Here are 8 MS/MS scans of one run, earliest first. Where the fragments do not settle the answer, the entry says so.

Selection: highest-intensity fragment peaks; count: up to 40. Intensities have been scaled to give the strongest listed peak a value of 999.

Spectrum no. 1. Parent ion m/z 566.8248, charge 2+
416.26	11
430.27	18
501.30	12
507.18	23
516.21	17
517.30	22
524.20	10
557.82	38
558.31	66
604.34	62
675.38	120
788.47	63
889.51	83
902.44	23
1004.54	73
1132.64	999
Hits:
* KDTIASTLQR (very high, 99%)
Formula: C47H85N15O17; Calculated mass: 1131.6248 Da; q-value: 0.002; Order not shown by the fragments: L8-R10
Assigned peaks: 416.26 -> y3+ | 517.30 -> y4+ | 557.82 -> precursor-H2O++ | 558.31 -> precursor-NH3++ | 604.34 -> y5+ | 675.38 -> y6+ | 788.47 -> y7+ | 889.51 -> y8+ | 1004.54 -> y9+ | 1132.64 -> precursor+

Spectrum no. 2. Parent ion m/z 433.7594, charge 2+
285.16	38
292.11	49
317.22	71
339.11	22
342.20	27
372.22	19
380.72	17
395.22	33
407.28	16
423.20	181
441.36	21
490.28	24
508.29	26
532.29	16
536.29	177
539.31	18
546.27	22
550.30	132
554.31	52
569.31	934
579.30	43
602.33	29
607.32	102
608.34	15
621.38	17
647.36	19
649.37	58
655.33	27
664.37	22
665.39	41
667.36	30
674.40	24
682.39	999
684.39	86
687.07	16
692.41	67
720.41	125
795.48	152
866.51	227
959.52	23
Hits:
* ALIHDGLK (high, 95%)
Formula: C39H67N11O11; Calculated mass: 865.5022 Da; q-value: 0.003; Order not shown by the fragments: H4-D5
Assigned peaks: 285.16 -> y5++ | 317.22 -> y3+ | 423.20 -> internal IHDG | 532.29 -> b5-H2O+ | 550.30 -> b5+ | 569.31 -> y5+ | 607.32 -> b6+ | 664.37 -> y6-H2O+ | 682.39 -> y6+ | 692.41 -> a7+ | 720.41 -> b7+ | 795.48 -> y7+ | 866.51 -> precursor+

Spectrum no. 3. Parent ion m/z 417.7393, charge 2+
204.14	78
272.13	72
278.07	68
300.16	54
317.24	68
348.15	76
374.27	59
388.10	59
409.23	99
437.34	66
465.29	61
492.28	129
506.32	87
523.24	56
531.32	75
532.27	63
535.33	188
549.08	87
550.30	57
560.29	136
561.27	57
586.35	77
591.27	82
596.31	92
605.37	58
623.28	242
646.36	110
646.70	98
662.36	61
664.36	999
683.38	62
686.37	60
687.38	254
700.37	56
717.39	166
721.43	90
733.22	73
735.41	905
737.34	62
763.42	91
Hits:
* VAEAFIGK (moderate, 70%)
Assigned peaks: 204.14 -> y2+ | 300.16 -> b3+ | 409.23 -> precursor-NH3++ | 535.33 -> y5+ | 646.36 -> y6-H2O+ | 664.36 -> y6+ | 717.39 -> y7-H2O+ | 735.41 -> y7+

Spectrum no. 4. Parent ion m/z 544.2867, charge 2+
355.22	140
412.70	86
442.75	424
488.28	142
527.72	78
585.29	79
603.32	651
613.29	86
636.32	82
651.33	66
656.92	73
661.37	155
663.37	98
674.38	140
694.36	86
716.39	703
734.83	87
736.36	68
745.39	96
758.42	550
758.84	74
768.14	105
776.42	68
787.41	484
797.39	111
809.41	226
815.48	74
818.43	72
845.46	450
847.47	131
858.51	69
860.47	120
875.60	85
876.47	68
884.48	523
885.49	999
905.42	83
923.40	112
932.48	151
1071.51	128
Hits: not identified

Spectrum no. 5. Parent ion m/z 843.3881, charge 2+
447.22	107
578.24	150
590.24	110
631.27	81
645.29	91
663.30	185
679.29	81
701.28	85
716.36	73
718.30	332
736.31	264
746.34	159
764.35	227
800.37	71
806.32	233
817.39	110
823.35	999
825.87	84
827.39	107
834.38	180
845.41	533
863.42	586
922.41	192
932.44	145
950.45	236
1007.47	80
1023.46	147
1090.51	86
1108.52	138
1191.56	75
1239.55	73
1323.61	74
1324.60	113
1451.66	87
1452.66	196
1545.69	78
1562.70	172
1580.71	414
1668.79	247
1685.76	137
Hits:
* FAIDTTDGTTEETER (low, 60%)
Assigned peaks: 447.22 -> b4+ | 645.29 -> y5-H2O+ | 663.30 -> y5+ | 746.34 -> b7-H2O+ | 764.35 -> b7+ | 834.38 -> precursor-H2O++ | 922.41 -> b9+ | 1023.46 -> b10+ | 1239.55 -> y11+ | 1685.76 -> precursor+

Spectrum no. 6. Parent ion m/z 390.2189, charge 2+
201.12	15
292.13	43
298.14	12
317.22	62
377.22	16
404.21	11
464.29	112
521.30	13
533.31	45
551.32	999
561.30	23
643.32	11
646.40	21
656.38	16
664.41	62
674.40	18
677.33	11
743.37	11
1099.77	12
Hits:
* DLSFGLK (high, 95%)
Formula: C36H58N8O11; Calculated mass: 778.4225 Da; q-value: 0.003; Order not shown by the fragments: G5-K7
Assigned peaks: 201.12 -> a2+ | 292.13 -> internal SFG | 298.14 -> b3-H2O+ | 317.22 -> y3+ | 464.29 -> y4+ | 533.31 -> y5-H2O+ | 551.32 -> y5+ | 646.40 -> y6-H2O+ | 664.41 -> y6+

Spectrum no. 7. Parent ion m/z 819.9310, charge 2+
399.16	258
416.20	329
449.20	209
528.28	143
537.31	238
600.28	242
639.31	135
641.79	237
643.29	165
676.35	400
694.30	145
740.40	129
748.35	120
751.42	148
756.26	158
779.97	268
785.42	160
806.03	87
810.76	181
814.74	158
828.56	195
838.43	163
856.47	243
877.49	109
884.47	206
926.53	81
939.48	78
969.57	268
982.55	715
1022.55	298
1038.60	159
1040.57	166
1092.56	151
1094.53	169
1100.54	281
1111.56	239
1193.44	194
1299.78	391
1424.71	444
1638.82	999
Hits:
* ITQNAEVVIADFYR (very low, 35%)
Assigned peaks: 528.28 -> b5+ | 600.28 -> y4+ | 639.31 -> b6-H2O+ | 838.43 -> b8-NH3+ | 982.55 -> y8+ | 1022.55 -> b10-NH3+ | 1111.56 -> y9+ | 1424.71 -> y12+

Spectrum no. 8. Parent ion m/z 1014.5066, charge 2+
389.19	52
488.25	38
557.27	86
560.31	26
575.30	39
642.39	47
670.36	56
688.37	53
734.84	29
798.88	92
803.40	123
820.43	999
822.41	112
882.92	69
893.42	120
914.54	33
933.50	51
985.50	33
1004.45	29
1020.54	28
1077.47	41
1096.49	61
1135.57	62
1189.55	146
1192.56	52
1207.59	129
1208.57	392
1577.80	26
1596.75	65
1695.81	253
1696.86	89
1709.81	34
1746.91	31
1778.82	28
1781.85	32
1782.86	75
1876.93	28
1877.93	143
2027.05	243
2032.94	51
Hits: no confident match

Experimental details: The specimen is from Phytophthora nicotianae. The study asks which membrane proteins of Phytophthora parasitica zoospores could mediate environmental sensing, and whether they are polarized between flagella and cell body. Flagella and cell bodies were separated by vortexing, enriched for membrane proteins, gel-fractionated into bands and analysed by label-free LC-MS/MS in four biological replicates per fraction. Conditions of this sample: material: zoospore flagella membrane fraction; time: zoospore stage; medium: V8 liquid medium, then 2% water agar for 7 days, zoospores released in water; extract: membrane-enriched (Mem-PER), SDS-PAGE gel band in-gel tryptic digest. Proteins were digested with trypsin. The experiment used timsTOF Pro as its mass spectrometer.